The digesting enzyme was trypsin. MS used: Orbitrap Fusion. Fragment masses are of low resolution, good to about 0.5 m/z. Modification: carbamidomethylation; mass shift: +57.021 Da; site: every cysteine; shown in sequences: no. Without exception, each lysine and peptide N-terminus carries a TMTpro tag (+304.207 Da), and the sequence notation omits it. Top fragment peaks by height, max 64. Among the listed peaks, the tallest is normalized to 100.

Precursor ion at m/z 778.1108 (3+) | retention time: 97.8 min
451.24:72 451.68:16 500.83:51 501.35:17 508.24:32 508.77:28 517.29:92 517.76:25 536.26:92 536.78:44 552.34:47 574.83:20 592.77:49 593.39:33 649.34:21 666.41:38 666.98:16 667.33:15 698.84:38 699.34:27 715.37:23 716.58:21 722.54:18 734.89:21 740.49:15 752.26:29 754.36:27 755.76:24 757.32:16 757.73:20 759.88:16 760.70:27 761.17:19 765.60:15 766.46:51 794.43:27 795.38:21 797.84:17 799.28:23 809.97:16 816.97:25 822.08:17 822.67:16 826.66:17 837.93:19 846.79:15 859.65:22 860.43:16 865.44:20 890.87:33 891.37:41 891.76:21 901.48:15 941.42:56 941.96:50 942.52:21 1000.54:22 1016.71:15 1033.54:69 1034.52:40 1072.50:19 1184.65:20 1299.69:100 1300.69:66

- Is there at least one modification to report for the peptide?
  No modification to report.

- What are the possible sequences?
  EIPAWVALDPAAQNTK
How sure: 0.99

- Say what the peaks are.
  1299.69,b9
517.29,y7^2
451.24,y1
1033.54,y7
1300.69,b9 iso1
941.42,b15^2
592.77,b8^2
552.34,y2
891.37,b14^2
1034.52,y7 iso1
666.41,y3
698.84,b10^2
794.43,y4
715.37,b4
1000.54,b6
649.34,y3-NH3
734.89,b11^2
865.44,y5
574.83,y8^2
1184.65,b8
666.98,y10^2
901.48,b5

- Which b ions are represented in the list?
  b4, b5, b6, b8, b9, b10, b11, b14 and b15.